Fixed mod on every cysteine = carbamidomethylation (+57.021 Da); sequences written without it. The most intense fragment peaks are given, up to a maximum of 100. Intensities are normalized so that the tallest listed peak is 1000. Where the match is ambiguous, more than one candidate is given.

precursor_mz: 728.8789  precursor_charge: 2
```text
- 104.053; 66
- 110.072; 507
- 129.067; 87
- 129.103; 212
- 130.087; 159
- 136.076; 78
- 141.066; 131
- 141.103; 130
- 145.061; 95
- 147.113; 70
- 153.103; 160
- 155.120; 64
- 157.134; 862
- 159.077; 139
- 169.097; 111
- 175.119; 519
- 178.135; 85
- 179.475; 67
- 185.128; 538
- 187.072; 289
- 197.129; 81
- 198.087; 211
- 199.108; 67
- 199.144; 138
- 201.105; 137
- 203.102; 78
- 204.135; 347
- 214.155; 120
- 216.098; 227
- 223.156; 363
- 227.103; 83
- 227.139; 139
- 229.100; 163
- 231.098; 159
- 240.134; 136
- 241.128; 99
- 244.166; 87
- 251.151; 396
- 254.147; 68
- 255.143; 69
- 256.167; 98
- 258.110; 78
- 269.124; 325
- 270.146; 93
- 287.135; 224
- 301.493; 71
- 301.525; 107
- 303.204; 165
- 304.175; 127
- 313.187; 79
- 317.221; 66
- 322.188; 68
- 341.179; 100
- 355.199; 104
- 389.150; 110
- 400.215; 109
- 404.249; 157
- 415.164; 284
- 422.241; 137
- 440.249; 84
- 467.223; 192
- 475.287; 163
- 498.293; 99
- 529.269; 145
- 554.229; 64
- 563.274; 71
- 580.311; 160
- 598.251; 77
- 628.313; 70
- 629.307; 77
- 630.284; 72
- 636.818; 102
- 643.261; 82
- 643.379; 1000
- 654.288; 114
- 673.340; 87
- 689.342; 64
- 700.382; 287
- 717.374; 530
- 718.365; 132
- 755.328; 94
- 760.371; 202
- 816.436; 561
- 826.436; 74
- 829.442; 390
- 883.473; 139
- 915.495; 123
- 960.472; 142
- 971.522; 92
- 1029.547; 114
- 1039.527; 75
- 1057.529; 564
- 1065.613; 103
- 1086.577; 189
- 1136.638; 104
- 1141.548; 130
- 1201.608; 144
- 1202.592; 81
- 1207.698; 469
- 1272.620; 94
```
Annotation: none
Suggested sequence: no reliable match
Observed mass: 1455.743 Da

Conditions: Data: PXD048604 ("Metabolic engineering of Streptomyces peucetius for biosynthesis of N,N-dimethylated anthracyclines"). Species of origin: Streptomyces peucetius subsp. caesius. Proteins were digested with trypsin. Precursors were fragmented using HCD; instrument: Q Exactive HF.